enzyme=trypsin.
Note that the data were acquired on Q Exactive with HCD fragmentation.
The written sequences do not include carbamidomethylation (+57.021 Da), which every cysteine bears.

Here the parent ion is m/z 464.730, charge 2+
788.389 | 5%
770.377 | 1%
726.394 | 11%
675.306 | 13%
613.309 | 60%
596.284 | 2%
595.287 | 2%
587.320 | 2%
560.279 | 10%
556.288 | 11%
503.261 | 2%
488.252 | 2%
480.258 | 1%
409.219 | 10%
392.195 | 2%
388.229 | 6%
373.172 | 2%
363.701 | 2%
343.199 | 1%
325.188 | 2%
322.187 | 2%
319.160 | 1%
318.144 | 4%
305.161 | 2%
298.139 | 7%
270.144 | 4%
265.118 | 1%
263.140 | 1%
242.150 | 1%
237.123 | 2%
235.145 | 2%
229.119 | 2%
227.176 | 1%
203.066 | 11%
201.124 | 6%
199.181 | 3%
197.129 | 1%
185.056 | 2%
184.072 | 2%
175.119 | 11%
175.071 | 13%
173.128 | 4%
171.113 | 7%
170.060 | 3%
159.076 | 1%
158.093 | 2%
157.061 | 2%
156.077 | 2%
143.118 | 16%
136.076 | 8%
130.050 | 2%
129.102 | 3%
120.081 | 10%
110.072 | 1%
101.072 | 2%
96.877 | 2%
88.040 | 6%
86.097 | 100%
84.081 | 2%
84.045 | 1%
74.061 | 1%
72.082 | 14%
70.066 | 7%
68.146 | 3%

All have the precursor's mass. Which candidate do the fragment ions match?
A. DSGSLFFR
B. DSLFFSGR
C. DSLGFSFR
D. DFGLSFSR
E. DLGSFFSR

Choose C, DSLGFSFR.

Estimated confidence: 99%
What each peak is: y1+ = 175.12, y2+ = 322.19, y3+ = 409.22, y4+ = 556.29, y5+ = 613.31, y6+ = 726.39, y6++ = 363.70, b2+ = 203.07, b4+ = 373.17, y1-NH3+ = 158.09, y2-NH3+ = 305.16, y3-NH3+ = 392.20, y5-NH3+ = 596.28, b2-H2O+ = 185.06, b3-H2O+ = 298.14, a1+ = 88.04, a2+ = 175.07, LG-CO internal = 143.12, LG internal = 171.11, SL-CO internal = 173.13, SL internal = 201.12, Imm-L/I = 86.10, Imm-F = 120.08